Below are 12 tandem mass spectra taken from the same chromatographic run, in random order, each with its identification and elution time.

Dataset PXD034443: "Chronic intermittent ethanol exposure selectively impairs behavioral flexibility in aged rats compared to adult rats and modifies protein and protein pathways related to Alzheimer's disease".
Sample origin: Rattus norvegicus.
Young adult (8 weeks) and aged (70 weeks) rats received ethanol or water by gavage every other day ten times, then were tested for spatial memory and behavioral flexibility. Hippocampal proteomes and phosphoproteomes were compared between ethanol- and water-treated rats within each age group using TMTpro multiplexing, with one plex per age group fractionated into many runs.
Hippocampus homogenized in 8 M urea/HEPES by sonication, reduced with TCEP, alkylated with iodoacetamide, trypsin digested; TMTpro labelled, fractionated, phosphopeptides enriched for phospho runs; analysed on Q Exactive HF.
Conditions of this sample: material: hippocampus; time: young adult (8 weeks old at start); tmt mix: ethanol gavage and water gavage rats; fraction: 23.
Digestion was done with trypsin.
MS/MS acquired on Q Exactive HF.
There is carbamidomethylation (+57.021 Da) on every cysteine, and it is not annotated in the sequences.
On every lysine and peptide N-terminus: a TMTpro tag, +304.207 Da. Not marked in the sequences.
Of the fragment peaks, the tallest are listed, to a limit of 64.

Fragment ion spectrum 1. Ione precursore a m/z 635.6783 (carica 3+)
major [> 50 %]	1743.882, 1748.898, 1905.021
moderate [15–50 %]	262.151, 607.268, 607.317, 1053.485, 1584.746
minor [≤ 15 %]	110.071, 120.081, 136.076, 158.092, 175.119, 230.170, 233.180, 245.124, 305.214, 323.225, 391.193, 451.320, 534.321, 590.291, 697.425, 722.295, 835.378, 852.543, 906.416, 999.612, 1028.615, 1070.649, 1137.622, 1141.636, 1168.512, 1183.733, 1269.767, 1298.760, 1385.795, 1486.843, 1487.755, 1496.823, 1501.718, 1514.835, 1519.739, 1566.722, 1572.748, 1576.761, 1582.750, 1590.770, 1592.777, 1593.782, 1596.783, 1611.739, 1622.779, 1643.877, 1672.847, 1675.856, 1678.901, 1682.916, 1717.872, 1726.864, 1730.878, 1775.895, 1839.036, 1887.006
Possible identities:
#1 KDFALDSEESR, 99%
Peak labels: imm. F = 120.081, y1-NH3 = 158.092, y1 = 175.119, y2-NH3 = 245.124, y2 = 262.151, intact tag = 305.214, y3 = 391.193, y5 = 607.268, y6 = 722.295, y7 = 835.378, b2 = 852.543, y8 = 906.416, b3 = 999.612, y9 = 1053.485, b4 = 1070.649, y10 = 1168.512, b5 = 1183.733, b6 = 1298.760, b7 = 1385.795, a8 = 1486.843, b8-H2O = 1496.823, b8 = 1514.835, b9 = 1643.877, prec = 1905.021
tR = 44.6 min

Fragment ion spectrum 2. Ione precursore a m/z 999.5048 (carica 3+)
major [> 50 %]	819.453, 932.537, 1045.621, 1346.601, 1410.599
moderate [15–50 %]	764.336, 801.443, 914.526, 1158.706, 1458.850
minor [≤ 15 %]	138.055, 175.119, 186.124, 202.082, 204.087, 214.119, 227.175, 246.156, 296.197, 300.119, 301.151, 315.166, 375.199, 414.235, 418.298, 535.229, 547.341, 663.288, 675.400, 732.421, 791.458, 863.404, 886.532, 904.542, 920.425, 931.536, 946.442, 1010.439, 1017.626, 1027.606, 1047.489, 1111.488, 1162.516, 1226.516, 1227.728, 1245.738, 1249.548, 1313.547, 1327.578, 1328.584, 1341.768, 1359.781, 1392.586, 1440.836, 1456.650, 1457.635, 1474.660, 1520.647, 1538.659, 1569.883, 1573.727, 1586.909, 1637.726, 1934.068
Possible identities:
#1 IEQGSLILSNVQPSDTM(+15.99)VTQCEAR, 99%
Peak labels: y1 = 175.119, int(NV-CO) = 186.124, int(SN) = 202.082, int(NV) = 214.119, int(LI) = 227.175, y2 = 246.156, int(PSD) = 300.119, int(SNV) = 301.151, int(LSN) = 315.166, y3 = 375.199, int(LSNV) = 414.235, b1 = 418.298, y4 = 535.229, b2 = 547.341, y5 = 663.288, b3 = 675.400, b4 = 732.421, y6 = 764.336, a5 = 791.458, b5-H2O = 801.443, b5 = 819.453, y7 = 863.404, a6 = 904.542, b6-H2O = 914.526, b6 = 932.537, y8-CH4SO = 946.442, y8 = 1010.439, a7 = 1017.626, b7-H2O = 1027.606, b7 = 1045.621, y9-CH4SO = 1047.489, y9 = 1111.488, b8 = 1158.706, y10-CH4SO = 1162.516, y10 = 1226.516, b9-H2O = 1227.728, b9 = 1245.738, y11-CH4SO = 1249.548, y11 = 1313.547, b10-H2O = 1341.768, y12-CH4SO = 1346.601, b10 = 1359.781, y12-H2O = 1392.586, y12 = 1410.599, b11-H2O = 1440.836, b11 = 1458.850, y13-CH4SO = 1474.660, y13-H2O = 1520.647, y13 = 1538.659, b12-NH3 = 1569.883, y14-CH4SO = 1573.727, b12 = 1586.909, y14 = 1637.726
tR = 74.9 min

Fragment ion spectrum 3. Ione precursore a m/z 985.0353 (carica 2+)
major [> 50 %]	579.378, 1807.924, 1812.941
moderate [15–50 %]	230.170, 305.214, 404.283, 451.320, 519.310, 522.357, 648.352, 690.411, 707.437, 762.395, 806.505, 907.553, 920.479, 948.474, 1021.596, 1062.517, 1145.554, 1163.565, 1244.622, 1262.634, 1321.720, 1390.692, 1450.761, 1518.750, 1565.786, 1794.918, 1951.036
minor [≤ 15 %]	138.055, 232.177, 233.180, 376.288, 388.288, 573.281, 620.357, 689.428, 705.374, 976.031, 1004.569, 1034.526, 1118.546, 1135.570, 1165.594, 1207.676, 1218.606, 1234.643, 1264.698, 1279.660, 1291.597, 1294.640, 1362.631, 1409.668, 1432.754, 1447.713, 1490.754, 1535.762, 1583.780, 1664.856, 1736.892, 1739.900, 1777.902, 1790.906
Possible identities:
#1 VDEGGWNTVQGAK, 99%
Peak labels: intact tag = 305.214, a1 = 376.288, b1 = 404.283, y1 = 451.320, b2 = 519.310, y2 = 522.357, y3 = 579.378, a3 = 620.357, b3 = 648.352, y4-H2O = 689.428, y4-NH3 = 690.411, b4 = 705.374, y4 = 707.437, b5 = 762.395, y5 = 806.505, y6 = 907.553, a6 = 920.479, b6 = 948.474, prec-H2O 2+ = 976.031, y7-NH3 = 1004.569, y7 = 1021.596, a7 = 1034.526, b7 = 1062.517, a8 = 1135.570, b8-H2O = 1145.554, b8 = 1163.565, y8 = 1207.676, a9 = 1234.643, b9-H2O = 1244.622, b9 = 1262.634, y9 = 1264.698, y10 = 1321.720, b10 = 1390.692, y11-H2O = 1432.754, b11 = 1447.713, y11 = 1450.761, a12 = 1490.754, b12 = 1518.750, y12 = 1565.786
tR = 56.5 min

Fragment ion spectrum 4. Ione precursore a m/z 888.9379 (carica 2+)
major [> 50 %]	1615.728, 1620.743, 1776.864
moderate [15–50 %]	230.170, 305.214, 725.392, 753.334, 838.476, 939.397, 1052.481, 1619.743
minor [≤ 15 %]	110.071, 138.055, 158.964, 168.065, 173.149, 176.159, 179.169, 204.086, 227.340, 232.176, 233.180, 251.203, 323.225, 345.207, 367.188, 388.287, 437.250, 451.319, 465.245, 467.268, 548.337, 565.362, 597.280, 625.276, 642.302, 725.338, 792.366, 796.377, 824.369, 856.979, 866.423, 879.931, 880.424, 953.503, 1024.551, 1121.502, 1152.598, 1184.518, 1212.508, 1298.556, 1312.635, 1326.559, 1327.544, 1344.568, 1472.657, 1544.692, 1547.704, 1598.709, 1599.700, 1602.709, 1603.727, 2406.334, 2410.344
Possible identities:
#1 CCQADLCNK, 99%
Peak labels: intact tag = 305.214, a1 = 437.250, y1 = 451.319, b1 = 465.245, y2-NH3 = 548.337, y2 = 565.362, a2 = 597.280, b2 = 625.276, a3 = 725.338, y3 = 725.392, b3 = 753.334, a4 = 796.377, b4 = 824.369, y4 = 838.476, prec-H2O 2+ = 879.931, prec-NH3 2+ = 880.424, b5 = 939.397, y5 = 953.503, b6 = 1052.481, y7 = 1152.598, a7 = 1184.518, b7 = 1212.508, a8 = 1298.556, y8 = 1312.635, b8 = 1326.559, prec = 1776.864
tR = 36.7 min

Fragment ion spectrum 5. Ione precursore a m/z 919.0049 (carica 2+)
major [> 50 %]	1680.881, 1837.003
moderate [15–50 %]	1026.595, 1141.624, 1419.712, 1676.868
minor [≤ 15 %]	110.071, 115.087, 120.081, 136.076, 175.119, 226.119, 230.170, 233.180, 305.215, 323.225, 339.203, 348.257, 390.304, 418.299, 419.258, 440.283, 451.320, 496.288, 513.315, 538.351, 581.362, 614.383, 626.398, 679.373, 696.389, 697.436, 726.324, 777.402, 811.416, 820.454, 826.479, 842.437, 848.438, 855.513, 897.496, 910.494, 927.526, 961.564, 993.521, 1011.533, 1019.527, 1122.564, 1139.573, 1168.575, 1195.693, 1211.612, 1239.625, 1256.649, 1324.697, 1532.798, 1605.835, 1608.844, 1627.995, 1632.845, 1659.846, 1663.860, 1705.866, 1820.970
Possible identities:
#1 LYDDVTEALPQLR, 99%
Peak labels: imm. Y = 136.076, y1 = 175.119, intact tag = 305.215, int(LPQ) = 339.203, a1 = 390.304, b1 = 418.299, y4-NH3 = 496.288, y4 = 513.315, b2 = 581.362, y5 = 626.398, b3 = 696.389, y6 = 697.436, b4 = 811.416, y7 = 826.479, y8 = 927.526, b6-H2O = 993.521, b6 = 1011.533, y9 = 1026.595, b7-H2O = 1122.564, y10 = 1141.624, b8 = 1211.612, y11-NH3 = 1239.625, y11 = 1256.649, b9 = 1324.697, y12 = 1419.712, prec = 1837.003
tR = 87.3 min

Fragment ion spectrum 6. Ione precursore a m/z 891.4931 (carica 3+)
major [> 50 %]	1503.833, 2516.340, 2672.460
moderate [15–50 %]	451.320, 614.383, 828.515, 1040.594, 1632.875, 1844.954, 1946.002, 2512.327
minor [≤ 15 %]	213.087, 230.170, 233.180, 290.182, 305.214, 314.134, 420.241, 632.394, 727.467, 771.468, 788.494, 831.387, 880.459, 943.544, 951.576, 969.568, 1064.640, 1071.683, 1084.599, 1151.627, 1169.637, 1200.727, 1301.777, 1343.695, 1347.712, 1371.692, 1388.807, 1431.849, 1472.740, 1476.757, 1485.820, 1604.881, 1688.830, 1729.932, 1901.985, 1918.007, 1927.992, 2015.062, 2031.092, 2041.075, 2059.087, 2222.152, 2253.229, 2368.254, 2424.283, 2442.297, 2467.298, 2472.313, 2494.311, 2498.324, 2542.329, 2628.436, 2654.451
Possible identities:
#1 DLVRPTITTSDEPDTLYK, 99%
Peak labels: int(PD) = 213.087, intact tag = 305.214, int(PDT) = 314.134, b1 = 420.241, y1 = 451.320, y2 = 614.383, b3 = 632.394, y3 = 727.467, b4-NH3 = 771.468, b4 = 788.494, y4 = 828.515, y5 = 943.544, b6-NH3 = 969.568, y6 = 1040.594, y7-H2O = 1151.627, y7 = 1169.637, b8 = 1200.727, b9 = 1301.777, y9 = 1371.692, b10 = 1388.807, y10 = 1472.740, b11-H2O = 1485.820, b11 = 1503.833, a12 = 1604.881, b12 = 1632.875, b13 = 1729.932, b14 = 1844.954, a15 = 1918.007, b15-H2O = 1927.992, b15 = 1946.002, a16 = 2031.092, y15 = 2041.075, b16 = 2059.087, b17 = 2222.152, y17 = 2253.229, prec = 2672.460
tR = 65.6 min

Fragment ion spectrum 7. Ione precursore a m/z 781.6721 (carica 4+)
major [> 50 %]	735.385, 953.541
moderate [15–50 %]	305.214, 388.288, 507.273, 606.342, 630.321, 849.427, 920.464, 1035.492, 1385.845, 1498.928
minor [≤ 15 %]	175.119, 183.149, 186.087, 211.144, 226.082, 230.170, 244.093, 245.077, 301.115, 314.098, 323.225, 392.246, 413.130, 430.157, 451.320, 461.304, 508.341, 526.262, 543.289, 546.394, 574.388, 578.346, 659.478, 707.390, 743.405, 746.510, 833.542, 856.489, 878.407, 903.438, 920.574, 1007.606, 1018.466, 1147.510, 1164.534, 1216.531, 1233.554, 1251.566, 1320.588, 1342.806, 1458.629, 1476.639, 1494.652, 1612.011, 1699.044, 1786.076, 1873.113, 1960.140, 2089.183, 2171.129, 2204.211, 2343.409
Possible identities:
#1 SDVENADESSSSILKPLISPAAER, 99%
Peak labels: y1 = 175.119, int(PL-CO) = 183.149, int(NA) = 186.087, int(PL) = 211.144, int(EN-H2O) = 226.082, int(EN) = 244.093, int(DE) = 245.077, int(NAD) = 301.115, intact tag = 305.214, b1 = 392.246, int(ENAD) = 430.157, b2 = 507.273, y5-NH3 = 526.262, y5 = 543.289, int(LK) = 546.394, a3 = 578.346, b3 = 606.342, y6 = 630.321, int(ILK) = 659.478, a4 = 707.390, b4 = 735.385, y7 = 743.405, int(SILK) = 746.510, b5 = 849.427, y8 = 856.489, b6-NH3 = 903.438, b6 = 920.464, y9 = 953.541, b7-NH3 = 1018.466, b7 = 1035.492, b8-NH3 = 1147.510, b8 = 1164.534, b9-H2O = 1233.554, b9 = 1251.566, b10-H2O = 1320.588, y10 = 1385.845, b12-H2O = 1494.652, y11 = 1498.928, y12 = 1612.011, y13 = 1699.044, y14 = 1786.076, y15 = 1873.113, y16 = 1960.140, y17 = 2089.183, b15 = 2171.129, y18 = 2204.211
tR = 74.2 min

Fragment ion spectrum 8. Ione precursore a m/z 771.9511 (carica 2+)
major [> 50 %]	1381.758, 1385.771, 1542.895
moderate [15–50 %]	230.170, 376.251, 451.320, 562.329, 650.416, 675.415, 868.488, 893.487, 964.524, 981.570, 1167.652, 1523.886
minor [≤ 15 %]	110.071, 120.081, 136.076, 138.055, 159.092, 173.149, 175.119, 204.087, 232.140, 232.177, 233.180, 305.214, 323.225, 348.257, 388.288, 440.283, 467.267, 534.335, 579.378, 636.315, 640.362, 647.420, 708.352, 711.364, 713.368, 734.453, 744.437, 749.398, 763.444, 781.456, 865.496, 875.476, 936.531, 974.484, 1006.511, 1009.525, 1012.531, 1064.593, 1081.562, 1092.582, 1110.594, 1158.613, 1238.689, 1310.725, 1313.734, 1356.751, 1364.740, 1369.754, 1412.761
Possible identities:
#1 AWLSMAQK, 99%
Peak labels: imm. W = 159.092, intact tag = 305.214, a1 = 348.257, b1 = 376.251, y1 = 451.320, a2 = 534.335, b2 = 562.329, y2 = 579.378, a3 = 647.420, y3 = 650.416, b3 = 675.415, b4-H2O = 744.437, prec-NH3 2+ = 763.444, y4 = 781.456, a5 = 865.496, y5 = 868.488, b5-H2O = 875.476, b5 = 893.487, a6 = 936.531, b6 = 964.524, y6 = 981.570, a7 = 1064.593, b7 = 1092.582, y7 = 1167.652, prec = 1542.895
tR = 70.2 min

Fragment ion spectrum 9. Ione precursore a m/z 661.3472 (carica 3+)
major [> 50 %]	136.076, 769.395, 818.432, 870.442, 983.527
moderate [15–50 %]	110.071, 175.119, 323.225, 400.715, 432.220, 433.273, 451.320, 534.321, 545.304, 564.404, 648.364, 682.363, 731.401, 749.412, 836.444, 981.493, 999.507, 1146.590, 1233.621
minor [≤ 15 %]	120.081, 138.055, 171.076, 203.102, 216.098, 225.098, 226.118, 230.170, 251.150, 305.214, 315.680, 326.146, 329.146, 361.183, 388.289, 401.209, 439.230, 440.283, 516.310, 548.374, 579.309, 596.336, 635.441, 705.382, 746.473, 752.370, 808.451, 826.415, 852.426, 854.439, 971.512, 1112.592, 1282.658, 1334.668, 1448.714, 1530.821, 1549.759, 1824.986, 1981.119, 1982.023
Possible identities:
#1 QTNTSYLTSHLAADR, 99%
Peak labels: imm. H = 110.071, imm. Y = 136.076, y1 = 175.119, int(TN) = 216.098, int(SH) = 225.098, int(HL) = 251.150, intact tag = 305.214, int(TSH) = 326.146, y3 = 361.183, y4 = 432.220, b1 = 433.273, int(LTSH) = 439.230, b2-H2O = 516.310, b2 = 534.321, y5 = 545.304, b3 = 648.364, y6 = 682.363, b4-H2O = 731.401, b4 = 749.412, y7-NH3 = 752.370, y7 = 769.395, a5 = 808.451, b5-H2O = 818.432, b5 = 836.444, y8-H2O = 852.426, y8 = 870.442, a6 = 971.512, b6-H2O = 981.493, y9 = 983.527, b6 = 999.507, b7 = 1112.592, y10 = 1146.590, y11 = 1233.621, b9-H2O = 1282.658, y12 = 1334.668, y13 = 1448.714, y14 = 1549.759, prec = 1982.023
tR = 42.9 min

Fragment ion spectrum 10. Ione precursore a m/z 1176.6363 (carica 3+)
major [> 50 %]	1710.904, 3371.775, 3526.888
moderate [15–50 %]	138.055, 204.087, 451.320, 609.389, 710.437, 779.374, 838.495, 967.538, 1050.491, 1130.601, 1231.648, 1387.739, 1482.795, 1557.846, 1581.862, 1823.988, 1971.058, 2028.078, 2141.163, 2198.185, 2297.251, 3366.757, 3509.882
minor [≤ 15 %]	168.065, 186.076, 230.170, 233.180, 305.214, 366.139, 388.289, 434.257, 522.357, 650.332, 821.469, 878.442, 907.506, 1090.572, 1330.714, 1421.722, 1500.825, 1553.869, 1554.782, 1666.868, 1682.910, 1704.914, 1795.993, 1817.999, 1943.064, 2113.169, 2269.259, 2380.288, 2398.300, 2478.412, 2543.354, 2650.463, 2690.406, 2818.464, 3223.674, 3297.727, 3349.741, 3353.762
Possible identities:
#1 ESEEVGDKVELFGLGVTYEQTSAK, 99%
Peak labels: intact tag = 305.214, b1 = 434.257, y1 = 451.320, y2 = 522.357, y3 = 609.389, b3 = 650.332, y4 = 710.437, b4 = 779.374, y5-NH3 = 821.469, y5 = 838.495, b5 = 878.442, y6 = 967.538, b7 = 1050.491, y7 = 1130.601, y8 = 1231.648, y9 = 1330.714, y10 = 1387.739, b8 = 1482.795, y11 = 1500.825, a9 = 1553.869, y12 = 1557.846, b9 = 1581.862, a10 = 1682.910, y13 = 1704.914, b10 = 1710.904, a11 = 1795.993, y14 = 1817.999, b11 = 1823.988, a12 = 1943.064, b12 = 1971.058, b13 = 2028.078, a14 = 2113.169, b14 = 2141.163, b15 = 2198.185, a16 = 2269.259, b16 = 2297.251, b17-H2O = 2380.288, b17 = 2398.300, y17 = 2478.412, b18-H2O = 2543.354, y19 = 2650.463, b19 = 2690.406, b20 = 2818.464
tR = 84.2 min

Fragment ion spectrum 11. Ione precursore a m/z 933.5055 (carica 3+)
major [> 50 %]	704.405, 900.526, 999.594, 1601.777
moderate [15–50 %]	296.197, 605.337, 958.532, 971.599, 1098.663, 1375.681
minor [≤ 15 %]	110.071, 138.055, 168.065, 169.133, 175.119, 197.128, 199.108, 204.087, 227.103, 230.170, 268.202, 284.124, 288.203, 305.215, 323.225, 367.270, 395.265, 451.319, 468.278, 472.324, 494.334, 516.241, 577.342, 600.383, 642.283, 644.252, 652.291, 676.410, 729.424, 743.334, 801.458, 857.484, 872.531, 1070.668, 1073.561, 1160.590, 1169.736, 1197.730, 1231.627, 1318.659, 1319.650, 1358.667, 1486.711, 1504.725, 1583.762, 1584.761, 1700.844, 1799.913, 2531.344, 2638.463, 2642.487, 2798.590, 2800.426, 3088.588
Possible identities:
#1 YHVPVVVVPEGSASDTQEQAILR, 99%
Peak labels: imm. H = 110.071, int(VP-CO) = 169.133, y1 = 175.119, int(VP) = 197.128, int(PE-CO) = 199.108, int(PE) = 227.103, int(PEG) = 284.124, y2 = 288.203, int(VPV) = 296.197, intact tag = 305.215, int(VPVV) = 395.265, b1 = 468.278, y4 = 472.324, int(PVVVV) = 494.334, a2 = 577.342, y5 = 600.383, b2 = 605.337, a3 = 676.410, b3 = 704.405, y6 = 729.424, b4 = 801.458, y7 = 857.484, a5 = 872.531, b5 = 900.526, y8 = 958.532, a6 = 971.599, b6 = 999.594, a7 = 1070.668, y9 = 1073.561, b7 = 1098.663, y10 = 1160.590, a8 = 1169.736, b8 = 1197.730, y11 = 1231.627, y12 = 1318.659, y13 = 1375.681, y14-H2O = 1486.711, y14 = 1504.725, y15-H2O = 1583.762, y15-NH3 = 1584.761, y15 = 1601.777, y16 = 1700.844, y17 = 1799.913
tR = 71.5 min

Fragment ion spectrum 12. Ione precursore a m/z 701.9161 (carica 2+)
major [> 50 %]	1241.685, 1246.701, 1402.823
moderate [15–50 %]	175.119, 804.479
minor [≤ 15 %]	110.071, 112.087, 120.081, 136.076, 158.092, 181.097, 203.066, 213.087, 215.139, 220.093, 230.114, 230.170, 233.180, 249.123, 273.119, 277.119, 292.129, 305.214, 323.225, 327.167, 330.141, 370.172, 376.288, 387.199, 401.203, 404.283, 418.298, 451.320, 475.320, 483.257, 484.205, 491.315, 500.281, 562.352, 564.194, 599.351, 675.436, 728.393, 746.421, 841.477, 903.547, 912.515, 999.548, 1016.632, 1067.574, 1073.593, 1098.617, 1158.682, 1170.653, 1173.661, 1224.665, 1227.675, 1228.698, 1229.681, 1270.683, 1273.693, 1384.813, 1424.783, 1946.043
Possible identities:
#1 VSALEVLPDR, 99%
Peak labels: imm. R-NH3 = 112.087, y1-NH3 = 158.092, y1 = 175.119, y2-NH3 = 273.119, intact tag = 305.214, y3-NH3 = 370.172, a1 = 376.288, y3 = 387.199, int(SALE) = 401.203, b1 = 404.283, y4-NH3 = 483.257, b2 = 491.315, y4 = 500.281, b3 = 562.352, y5 = 599.351, b4 = 675.436, y6 = 728.393, b5 = 804.479, y7 = 841.477, b6 = 903.547, y8 = 912.515, y9 = 999.548, b7 = 1016.632, prec = 1402.823
tR = 70.2 min